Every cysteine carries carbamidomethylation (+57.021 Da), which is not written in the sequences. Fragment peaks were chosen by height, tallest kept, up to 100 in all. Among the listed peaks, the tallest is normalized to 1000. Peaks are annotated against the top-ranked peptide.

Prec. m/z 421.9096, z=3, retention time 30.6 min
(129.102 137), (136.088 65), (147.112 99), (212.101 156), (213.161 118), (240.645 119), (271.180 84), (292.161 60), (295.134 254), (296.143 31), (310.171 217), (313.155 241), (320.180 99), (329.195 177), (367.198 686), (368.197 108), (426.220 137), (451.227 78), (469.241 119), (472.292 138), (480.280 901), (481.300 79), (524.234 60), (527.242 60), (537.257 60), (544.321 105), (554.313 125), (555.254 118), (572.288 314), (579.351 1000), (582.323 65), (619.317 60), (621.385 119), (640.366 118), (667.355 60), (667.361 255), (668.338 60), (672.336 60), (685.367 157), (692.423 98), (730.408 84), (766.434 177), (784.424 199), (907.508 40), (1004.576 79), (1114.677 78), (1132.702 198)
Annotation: 147.11 -> y1 +K; 310.17 -> y2 +Y; 367.20 -> y3 +G; 480.28 -> y4 +I; 240.65 -> y4++; 579.35 -> y5 +V; 692.42 -> y6 +L; 907.51 -> y8 +NT; 1004.58 -> y9 +P; 572.29 -> b5; 685.37 -> b6 +L; 784.42 -> b7 +V; 129.10 -> y1-H2O; 1114.68 -> y10-H2O; 555.25 -> b5-NH3; 667.36 -> b6-H2O; 668.34 -> b6-NH3; 766.43 -> b7-H2O; 329.20 -> a3; 212.10 -> int(PN); 213.16 -> int(LV)
Proposed sequence: MKPNTLVIGYK, 99%
Molecular formula: C58H98N14O15S
Theoretical neutral mass: 1262.7057 Da
Bond coverage: 8 of 10
Stretches of unproven order: M1-K2, N4-T5

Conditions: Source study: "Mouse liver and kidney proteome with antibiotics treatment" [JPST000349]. The sample analysed here came from Mus musculus. Experimental condition: material: kidney. The proteins had been digested by trypsin. Instrument: TripleTOF 5600.